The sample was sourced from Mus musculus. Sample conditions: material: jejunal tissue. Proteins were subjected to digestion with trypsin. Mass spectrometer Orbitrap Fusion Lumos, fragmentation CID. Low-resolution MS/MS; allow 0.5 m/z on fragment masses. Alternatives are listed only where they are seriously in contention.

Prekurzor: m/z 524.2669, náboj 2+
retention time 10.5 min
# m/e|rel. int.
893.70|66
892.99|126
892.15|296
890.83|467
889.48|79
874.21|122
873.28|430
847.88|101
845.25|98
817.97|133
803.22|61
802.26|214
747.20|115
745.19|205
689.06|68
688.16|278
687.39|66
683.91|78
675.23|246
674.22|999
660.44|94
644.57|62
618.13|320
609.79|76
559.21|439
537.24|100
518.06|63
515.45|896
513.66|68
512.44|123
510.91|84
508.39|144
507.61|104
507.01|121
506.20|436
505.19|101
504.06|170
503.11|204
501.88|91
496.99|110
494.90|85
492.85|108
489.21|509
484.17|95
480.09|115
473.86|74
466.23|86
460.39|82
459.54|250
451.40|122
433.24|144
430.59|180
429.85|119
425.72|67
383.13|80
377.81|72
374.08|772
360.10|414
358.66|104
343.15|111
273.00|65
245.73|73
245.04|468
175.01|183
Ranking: {"(tmt)-AEEEGGAR": "probable", "(tmt)-AEEDAQR": "unlikely"}
Modified residues: a TMT 6/10/11-plex tag on the N-terminus; Error: -0.3 ppm; Backbone bonds with an ion: 7 of 7; Protein match: Myosin-14 (Myh14, Q6URW6); Species: Mus musculus; Stretches of unproven order: none
Fragment assignments (top candidate): 175.01 (y1) | 360.10 (y4) | 489.21 (y5) | 245.04 (y5 2+) | 618.13 (y6) | 747.20 (y7) | 374.08 (y7 2+) | 559.21 (b3) | 688.16 (b4) | 745.19 (b5) | 802.26 (b6) | 873.28 (b7) | 273.00 (a1) | 515.45 (parent-H2O 2+) | 689.06 (b4 13C) | 803.22 (b6 13C) | 874.21 (b7 13C)